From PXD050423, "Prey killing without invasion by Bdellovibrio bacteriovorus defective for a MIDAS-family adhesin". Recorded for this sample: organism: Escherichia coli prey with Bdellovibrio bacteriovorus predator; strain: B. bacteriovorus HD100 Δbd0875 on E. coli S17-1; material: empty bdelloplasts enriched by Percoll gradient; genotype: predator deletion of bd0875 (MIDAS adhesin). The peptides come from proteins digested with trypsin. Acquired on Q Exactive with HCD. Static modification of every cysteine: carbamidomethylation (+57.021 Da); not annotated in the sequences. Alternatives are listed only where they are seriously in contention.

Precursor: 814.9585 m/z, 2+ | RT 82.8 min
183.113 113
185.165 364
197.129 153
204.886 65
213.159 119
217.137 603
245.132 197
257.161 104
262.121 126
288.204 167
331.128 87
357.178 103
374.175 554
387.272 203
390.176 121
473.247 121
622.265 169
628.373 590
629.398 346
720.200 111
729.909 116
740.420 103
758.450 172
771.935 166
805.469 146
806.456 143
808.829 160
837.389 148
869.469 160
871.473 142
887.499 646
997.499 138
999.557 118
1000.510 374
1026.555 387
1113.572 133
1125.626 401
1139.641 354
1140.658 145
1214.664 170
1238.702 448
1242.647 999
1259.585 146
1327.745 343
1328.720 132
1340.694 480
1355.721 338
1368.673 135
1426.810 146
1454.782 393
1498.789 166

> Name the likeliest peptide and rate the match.
LMEVIREELELVR
Assignment confidence: 0.99

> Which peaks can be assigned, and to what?
  185.165 internal-VI-CO
  213.159 internal-VI
  217.137 a2+
  245.132 b2+
  257.161 y2-NH3+
  374.175 b3+
  387.272 y3+
  473.247 b4+
  628.373 y10++
  629.398 y5+
  740.420 y6-H2O+
  758.450 y6+
  806.456 p-NH3++
  869.469 y7-H2O+
  871.473 b7+
  887.499 y7+
  1000.510 b8+
  1026.555 y8-NH3+
  1139.641 y9-NH3+
  1238.702 y10-NH3+
  1242.647 b10+
  1355.721 b11+
  1454.782 b12+
  1498.789 y12-NH3+